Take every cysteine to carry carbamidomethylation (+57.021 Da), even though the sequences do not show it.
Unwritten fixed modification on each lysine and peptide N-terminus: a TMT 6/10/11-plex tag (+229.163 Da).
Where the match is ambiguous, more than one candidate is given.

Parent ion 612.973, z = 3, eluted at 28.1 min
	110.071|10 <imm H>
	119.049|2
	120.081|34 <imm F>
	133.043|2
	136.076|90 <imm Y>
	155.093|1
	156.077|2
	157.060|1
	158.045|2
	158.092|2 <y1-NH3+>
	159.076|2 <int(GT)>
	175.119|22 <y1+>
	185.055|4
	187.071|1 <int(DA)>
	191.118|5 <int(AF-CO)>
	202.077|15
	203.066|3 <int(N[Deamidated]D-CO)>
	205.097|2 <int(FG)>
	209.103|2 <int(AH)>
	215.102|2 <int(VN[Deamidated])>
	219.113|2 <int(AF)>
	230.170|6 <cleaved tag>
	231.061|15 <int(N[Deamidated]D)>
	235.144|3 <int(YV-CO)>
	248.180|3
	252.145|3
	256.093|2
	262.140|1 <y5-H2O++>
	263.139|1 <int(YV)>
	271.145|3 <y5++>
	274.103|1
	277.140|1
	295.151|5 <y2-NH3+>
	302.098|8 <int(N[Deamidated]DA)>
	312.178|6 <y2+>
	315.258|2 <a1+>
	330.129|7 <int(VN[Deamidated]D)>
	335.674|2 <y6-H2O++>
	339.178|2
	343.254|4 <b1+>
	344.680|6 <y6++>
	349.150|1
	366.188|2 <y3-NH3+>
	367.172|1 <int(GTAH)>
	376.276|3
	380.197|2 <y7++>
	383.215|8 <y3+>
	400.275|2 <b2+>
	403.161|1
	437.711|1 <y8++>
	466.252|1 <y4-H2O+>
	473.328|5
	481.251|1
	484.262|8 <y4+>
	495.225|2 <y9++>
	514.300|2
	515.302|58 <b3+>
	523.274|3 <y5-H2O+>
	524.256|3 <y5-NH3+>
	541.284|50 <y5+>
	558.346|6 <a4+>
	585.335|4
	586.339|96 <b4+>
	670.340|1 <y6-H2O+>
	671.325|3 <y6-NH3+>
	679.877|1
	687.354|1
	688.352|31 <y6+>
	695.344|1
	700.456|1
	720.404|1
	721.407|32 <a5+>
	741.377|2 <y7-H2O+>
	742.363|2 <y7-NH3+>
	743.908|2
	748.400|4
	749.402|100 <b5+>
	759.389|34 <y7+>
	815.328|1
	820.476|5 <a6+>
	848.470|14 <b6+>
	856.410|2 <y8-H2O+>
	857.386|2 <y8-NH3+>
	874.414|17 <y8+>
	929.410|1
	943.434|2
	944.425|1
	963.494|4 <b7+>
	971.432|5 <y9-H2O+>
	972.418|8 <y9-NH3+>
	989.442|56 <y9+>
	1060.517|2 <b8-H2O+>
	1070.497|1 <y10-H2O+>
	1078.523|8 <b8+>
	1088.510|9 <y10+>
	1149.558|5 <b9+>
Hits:
1) LGDAYVN[Deamidated]DAFGTAHR (very strong, 99%)
Modified residues: deamidation on N7
Formula: C78[13C]4H122N21[15N]O26
Theoretical neutral mass: 1835.9005 Da
Backbone bonds with an ion: 14 of 14
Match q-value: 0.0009
Neutral mass: 1835.897 Da

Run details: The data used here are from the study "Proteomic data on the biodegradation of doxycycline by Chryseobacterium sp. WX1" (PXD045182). The sample analysed here came from Chryseobacterium sp. P567. The peptides come from proteins digested with trypsin. Instrument: Orbitrap Exploris 480, HCD.